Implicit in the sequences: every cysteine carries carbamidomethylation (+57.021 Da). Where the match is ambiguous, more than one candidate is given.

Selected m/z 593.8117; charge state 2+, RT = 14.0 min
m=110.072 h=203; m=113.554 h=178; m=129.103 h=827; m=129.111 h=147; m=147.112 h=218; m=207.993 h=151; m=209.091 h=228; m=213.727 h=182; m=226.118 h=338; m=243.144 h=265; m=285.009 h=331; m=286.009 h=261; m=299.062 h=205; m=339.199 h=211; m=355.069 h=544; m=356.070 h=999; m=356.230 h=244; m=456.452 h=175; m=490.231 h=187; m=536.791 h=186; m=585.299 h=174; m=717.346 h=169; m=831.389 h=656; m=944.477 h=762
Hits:
  NKLNQEQNAK [very strong, 99%]
Chemical formula: C48H83N17O18
Monoisotopic mass: 1185.6102 Da
Share of listed intensity explained: 52%
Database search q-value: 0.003
Measured neutral mass: 1185.609 Da
Order taken from the database: Q5-A9
Fragment ions: 129.10 (y1-H2O), 944.48 (y8), 831.39 (y7), 226.12 (b2-NH3), 243.14 (b2), 356.23 (b3), 147.11 (y1), 339.20 (b3-NH3), 536.79 (y9++), 585.30 (precursor-NH3++), 717.35 (y6)

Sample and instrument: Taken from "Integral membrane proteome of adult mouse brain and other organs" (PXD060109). The sample was sourced from Mus musculus. Sample conditions: genotype: wild type; material: lung; extract: integral membrane fraction (carbonate-extracted); time: adult. Digestion protease: trypsin.